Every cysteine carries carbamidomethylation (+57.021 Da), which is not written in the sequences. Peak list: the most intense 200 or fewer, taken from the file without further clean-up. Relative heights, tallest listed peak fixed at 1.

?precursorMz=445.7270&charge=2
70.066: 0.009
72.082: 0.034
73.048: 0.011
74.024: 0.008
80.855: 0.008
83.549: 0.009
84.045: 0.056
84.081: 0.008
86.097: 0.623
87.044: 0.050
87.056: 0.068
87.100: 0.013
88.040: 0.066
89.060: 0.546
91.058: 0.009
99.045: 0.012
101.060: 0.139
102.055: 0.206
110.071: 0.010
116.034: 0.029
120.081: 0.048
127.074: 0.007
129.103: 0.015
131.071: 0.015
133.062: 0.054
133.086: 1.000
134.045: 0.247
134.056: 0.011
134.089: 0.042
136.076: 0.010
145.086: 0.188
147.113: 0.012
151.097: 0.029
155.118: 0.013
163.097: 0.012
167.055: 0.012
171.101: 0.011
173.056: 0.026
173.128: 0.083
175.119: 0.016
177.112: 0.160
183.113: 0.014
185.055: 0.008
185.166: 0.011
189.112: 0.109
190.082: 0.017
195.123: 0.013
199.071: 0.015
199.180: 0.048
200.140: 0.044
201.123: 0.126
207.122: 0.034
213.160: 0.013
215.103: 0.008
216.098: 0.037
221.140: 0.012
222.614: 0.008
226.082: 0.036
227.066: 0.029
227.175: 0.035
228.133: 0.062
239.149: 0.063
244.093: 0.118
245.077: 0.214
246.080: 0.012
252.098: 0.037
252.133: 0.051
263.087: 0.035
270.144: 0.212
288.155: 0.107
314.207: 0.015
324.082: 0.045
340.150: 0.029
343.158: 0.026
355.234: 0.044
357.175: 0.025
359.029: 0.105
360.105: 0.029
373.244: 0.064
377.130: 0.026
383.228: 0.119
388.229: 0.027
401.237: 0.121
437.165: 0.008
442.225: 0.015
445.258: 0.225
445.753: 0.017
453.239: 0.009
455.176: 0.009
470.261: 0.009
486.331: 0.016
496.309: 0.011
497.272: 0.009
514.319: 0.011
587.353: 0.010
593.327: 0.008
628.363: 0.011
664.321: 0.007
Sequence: LSSLLNED
Posterior probability: 0.99
Not ruled out: n/a
Modifications: none; Calculated mass: 889.4393 Da; Matched intensity: 40%; Bond coverage: 6 of 7; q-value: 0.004; Neutral mass: 889.439 Da; Cleavage: one end was not made by the enzyme; Order taken from the database: L1-S2
What each peak is: 84.045 (imm(E-H2O)), 86.097 (imm(L/I)), 87.056 (imm(N)), 87.100 (imm(L/I) 13C), 88.040 (imm(D)), 102.055 (imm(E)), 116.034 (y1-H2O), 134.045 (y1), 173.128 (a2), 183.113 (b2-H2O), 201.123 (b2), 245.077 (y2-H2O), 246.080 (y2-H2O 13C), 263.087 (y2), 270.144 (b3-H2O), 288.155 (b3), 314.207 (internal SLL), 357.175 (internal LNE), 360.105 (y3-NH3), 373.244 (a4), 377.130 (y3), 383.228 (b4-H2O), 401.237 (b4), 470.261 (internal LLNE), 486.331 (a5), 496.309 (b5-H2O), 514.319 (b5), 628.363 (b6)

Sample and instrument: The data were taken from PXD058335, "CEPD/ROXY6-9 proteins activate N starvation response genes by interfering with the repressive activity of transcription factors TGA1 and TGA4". The sample derives from Arabidopsis thaliana. The sample: strain: Col-0; material: root; treatment: biotin 150 µM, 1 h; extract: streptavidin pull-down of biotinylated proteins. Proteolysis was carried out with trypsin. Instrument of acquisition: Q Exactive HF. Fragment m/z values are singly charged equivalents where a charge could be assigned, and as recorded otherwise.